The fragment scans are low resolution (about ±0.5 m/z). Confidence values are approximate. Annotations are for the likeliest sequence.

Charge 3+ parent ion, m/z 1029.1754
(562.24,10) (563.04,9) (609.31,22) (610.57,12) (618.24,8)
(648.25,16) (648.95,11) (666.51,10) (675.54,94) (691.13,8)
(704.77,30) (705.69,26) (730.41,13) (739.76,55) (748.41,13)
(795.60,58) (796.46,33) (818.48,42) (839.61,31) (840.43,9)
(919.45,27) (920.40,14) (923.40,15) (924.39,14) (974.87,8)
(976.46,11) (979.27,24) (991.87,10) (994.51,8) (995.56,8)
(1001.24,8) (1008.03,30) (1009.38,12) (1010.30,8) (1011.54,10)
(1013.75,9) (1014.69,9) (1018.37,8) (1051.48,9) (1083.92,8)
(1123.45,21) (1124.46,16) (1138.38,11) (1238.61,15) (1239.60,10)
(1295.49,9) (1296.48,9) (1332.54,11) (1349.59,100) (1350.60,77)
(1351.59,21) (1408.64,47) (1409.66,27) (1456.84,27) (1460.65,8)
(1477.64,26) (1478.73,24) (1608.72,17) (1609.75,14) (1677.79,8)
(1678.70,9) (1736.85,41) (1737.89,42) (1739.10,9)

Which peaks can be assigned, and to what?
- 609.31: y5
- 618.24: b3
- 675.54: y13(2+)
- 730.41: y14-H2O(2+)
- 739.76: y14(2+)
- 818.48: b5
- 839.61: y16(2+)
- 919.45: b6
- 920.40: b6+i
- 923.40: y8
- 976.46: b7
- 994.51: y9
- 1051.48: y10
- 1083.92: y21(2+)
- 1123.45: b8
- 1124.46: b8+i
- 1138.38: y11
- 1238.61: b9
- 1239.60: b9+i
- 1295.49: b10
- 1296.48: b10+i
- 1349.59: y13
- 1350.60: y13+i
- 1408.64: b11
- 1409.66: b11+i
- 1460.65: y14-NH3
- 1477.64: y14
- 1478.73: y14+i
- 1608.72: b13
- 1609.75: b13+i
- 1677.79: y16
- 1678.70: y16+i
- 1736.85: b14
- 1737.89: b14+i

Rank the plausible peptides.
[+229.1629]-DLC[+57.0215]SITGFDGISLQPNSGAQGEYTGLR
P(correct): 99%

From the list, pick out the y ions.
y5, y8, y9, y10, y11, y13, y14, y16 and y21.

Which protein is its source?
Glycine dehydrogenase (decarboxylating), mitochondrial (GCV2, P49095), residues 620 to 646.

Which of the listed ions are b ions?
b3, b5, b6, b7, b8, b9, b10, b11, b13 and b14.